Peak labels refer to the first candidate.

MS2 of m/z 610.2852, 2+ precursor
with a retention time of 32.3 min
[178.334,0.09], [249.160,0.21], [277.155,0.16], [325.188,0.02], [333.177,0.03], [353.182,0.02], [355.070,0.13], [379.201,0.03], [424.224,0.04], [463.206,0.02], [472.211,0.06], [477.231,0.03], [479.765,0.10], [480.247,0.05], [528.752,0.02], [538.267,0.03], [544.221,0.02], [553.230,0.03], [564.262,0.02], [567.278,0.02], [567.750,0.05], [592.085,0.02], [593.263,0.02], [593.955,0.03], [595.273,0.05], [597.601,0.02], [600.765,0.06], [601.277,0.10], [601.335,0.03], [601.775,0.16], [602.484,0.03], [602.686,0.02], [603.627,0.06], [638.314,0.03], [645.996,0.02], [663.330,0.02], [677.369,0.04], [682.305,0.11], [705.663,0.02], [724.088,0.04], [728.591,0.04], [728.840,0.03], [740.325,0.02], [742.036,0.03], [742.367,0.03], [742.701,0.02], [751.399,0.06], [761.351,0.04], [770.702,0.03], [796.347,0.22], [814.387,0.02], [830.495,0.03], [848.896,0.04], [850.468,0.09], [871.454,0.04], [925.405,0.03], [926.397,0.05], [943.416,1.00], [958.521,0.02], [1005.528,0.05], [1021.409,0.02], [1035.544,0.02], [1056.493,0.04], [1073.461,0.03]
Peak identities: y3 +GEK at 333.18, y4 +F at 480.25, y5 +D at 595.27, y6 +S at 682.31, y7 +N at 796.35, y8 +F at 943.42, y8²⁺ at 472.21, y9 +L at 1056.49, y9²⁺ at 528.75, b2 +YL at 277.16, b3 +F at 424.22, b4 +N at 538.27, b6 +SD at 740.33, b9 +FGE at 1073.46, y8-H2O at 925.41, y8-H2O²⁺ at 463.21, b8-H2O at 926.40, a2 at 249.16, precursor-H2O²⁺ at 601.28, precursor-NH3²⁺ at 601.78
Assignment: YLFNSDFGEK
Match probability: 0.99
Mods: none; Bond coverage: 8 of 9; Neutral mass: 1218.556 Da; Order not fixed by the main ion series: G8-E9

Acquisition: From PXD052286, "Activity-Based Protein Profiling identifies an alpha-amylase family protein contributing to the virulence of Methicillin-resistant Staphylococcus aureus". Source organism: Staphylococcus aureus. Cleaved with trypsin. Peptides were fragmented with CID and the spectra were recorded on LTQ Orbitrap.